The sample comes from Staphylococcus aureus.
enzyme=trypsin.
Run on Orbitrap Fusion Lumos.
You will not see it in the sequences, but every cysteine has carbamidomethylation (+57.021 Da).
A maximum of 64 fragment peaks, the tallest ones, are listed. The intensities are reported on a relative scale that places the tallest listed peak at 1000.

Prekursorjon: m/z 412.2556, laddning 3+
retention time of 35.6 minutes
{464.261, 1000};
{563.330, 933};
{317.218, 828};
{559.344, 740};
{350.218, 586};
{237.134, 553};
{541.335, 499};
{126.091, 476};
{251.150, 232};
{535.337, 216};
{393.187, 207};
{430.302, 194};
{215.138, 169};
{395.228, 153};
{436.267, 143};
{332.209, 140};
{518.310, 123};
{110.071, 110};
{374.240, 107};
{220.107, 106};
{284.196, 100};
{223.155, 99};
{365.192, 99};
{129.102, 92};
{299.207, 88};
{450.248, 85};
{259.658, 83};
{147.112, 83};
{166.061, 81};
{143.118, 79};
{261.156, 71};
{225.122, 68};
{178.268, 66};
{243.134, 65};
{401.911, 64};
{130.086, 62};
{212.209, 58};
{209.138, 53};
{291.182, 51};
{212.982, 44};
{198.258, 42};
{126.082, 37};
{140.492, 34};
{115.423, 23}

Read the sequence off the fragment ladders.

In neutral form, the 3+ precursor at m/z 412.2556 has a mass of 1233.745 Da.

The y ladder begins at 19.018 (water plus a proton) and is read from the C-terminus:
y1 147.112: +128.094 = K
y? 317.218: +170.106 = possibly A + V, or G + L/I (order not shown)
y? 430.302: +113.084 = L/I
y? 559.344: +129.042 = E
Between the last y ion and the whole peptide (MH+): 675.41 = a gap, left open

Start at 1.007 (a proton) and follow the b series from the N-terminus:
b2 237.134: +236.127 = possibly H + V (order not shown)
b3 350.218: +113.084 = L/I
b4 464.261: +114.043 = N
b5 563.330: +99.069 = V

Between the cleavages of b 563.330 and y 559.344, by the precursor mass: 113.09 = L/I

Result: (236.127 Da)LNVLEL(170.106 Da)K, incomplete where a mass is shown. Leu and Ile weigh the same, so both are written L.

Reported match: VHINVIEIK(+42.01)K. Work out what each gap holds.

Gap 236.127 -> VH (236.127)
Gap 170.106 -> K(+42.01) (170.106)
Its calculated mass is 1233.745 Da, and the precursor gives 1233.745.

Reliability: 0.90
Peak assignments:
m/z 110.07: immonium H
m/z 126.09: immonium K(ac)-NH3
m/z 129.10: y1-H2O
m/z 130.09: y1-NH3
m/z 143.12: immonium K(ac)
m/z 147.11: y1
m/z 209.14: a2
m/z 215.14: int IE-CO
m/z 223.16: int HI-CO
m/z 225.12: int IE-H2O
m/z 237.13: b2
m/z 243.13: int IE
m/z 251.15: int HI
m/z 284.20: int IK(+42.01)
m/z 299.21: y2-H2O
m/z 317.22: y2
m/z 332.21: b3-H2O
m/z 350.22: b3
m/z 365.19: int HIN
m/z 430.30: y3
m/z 436.27: a4
m/z 464.26: b4
m/z 535.34: a5
m/z 541.34: y4-H2O
m/z 559.34: y4
m/z 563.33: b5